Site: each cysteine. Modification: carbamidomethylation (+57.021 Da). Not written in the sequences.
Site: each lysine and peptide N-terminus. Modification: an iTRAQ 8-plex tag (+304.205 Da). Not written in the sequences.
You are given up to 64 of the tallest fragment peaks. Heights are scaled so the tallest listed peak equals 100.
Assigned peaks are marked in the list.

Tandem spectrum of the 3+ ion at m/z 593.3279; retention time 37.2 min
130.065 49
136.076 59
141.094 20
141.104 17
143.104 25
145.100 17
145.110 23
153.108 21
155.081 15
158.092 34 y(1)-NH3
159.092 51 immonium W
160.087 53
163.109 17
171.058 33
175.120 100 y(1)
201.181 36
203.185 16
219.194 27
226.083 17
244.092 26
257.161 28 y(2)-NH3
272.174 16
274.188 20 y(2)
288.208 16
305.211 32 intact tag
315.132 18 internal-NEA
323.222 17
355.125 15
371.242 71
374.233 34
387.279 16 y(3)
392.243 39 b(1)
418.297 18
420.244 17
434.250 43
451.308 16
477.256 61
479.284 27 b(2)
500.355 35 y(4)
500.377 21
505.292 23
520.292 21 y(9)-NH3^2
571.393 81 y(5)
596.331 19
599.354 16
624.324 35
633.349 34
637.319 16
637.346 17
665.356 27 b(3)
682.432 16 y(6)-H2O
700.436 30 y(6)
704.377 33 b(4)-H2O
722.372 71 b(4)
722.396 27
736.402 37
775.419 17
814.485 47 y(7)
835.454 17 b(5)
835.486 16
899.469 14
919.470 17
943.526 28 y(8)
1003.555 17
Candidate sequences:
  SSWGLENEALIVR (high, 99%)
Modified residues: only the fixed ones
Monoisotopic mass: 1776.9677 Da
Share of listed intensity explained: 41%
Backbone bonds with an ion: 12 of 12
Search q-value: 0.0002
Species: Mus musculus
Residues the ladder does not order: none

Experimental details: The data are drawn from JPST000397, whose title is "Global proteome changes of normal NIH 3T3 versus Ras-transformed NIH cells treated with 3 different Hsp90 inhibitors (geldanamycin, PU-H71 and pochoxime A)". The biological material was derived from Mus musculus. Sample conditions: material: cultured fibroblast cells; time: 24 h treatment; medium: DMEM with 10% fetal bovine serum; mixed in run: normal NIH-3T3 and Ras-transformed NIH-3T3 cells treated with vehicle (DMSO), geldanamycin, PU-H71 or pochoxime A. The peptides come from proteins digested with trypsin. Instrument of acquisition: TripleTOF 5600.